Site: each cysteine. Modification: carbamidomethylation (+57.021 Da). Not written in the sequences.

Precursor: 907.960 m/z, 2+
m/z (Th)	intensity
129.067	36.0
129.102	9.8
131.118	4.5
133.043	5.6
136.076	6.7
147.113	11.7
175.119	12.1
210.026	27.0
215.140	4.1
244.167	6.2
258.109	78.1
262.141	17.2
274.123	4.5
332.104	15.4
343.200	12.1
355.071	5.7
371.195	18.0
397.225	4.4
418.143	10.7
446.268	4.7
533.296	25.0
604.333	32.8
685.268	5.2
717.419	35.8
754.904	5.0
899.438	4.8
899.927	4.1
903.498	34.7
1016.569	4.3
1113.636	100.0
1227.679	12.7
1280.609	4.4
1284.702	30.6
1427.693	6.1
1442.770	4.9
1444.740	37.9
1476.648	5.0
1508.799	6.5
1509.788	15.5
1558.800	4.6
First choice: GAEICGNPLWLASALDK
Probability correct: 0.99
Mods: only the fixed ones | Molecular formula: C80H127N21O25S | Calculated monoisotopic mass: 1813.9033 Da | Share of listed intensity explained: 79% | Cleavages seen: 13 of 16 | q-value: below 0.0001 | Measured neutral mass: 1813.905 Da | Order not fixed by the main ion series: G1-A2, P8-L9, A14-L15
Fragment assignments:
  147.11 y(1)+ +K
  262.14 y(2)+ +D
  446.27 y(4)+ +AL
  533.30 y(5)+ +S
  604.33 y(6)+ +A
  717.42 y(7)+ +L
  903.50 y(8)+ +W
  1113.64 y(10)+ +PL
  1227.68 y(11)+ +N
  1284.70 y(12)+ +G
  1444.74 y(13)+ +C
  129.07 b(2)+ +GA
  258.11 b(3)+ +E
  371.20 b(4)+ +I
  129.10 y(1)-H2O+
  685.27 b(7)-NH3+
  343.20 a(4)+
  274.12 int IC
  332.10 int CGN
  397.23 int PLW
  133.04 imm. C(cam)

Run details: Digest: trypsin. Acquired on Q Exactive.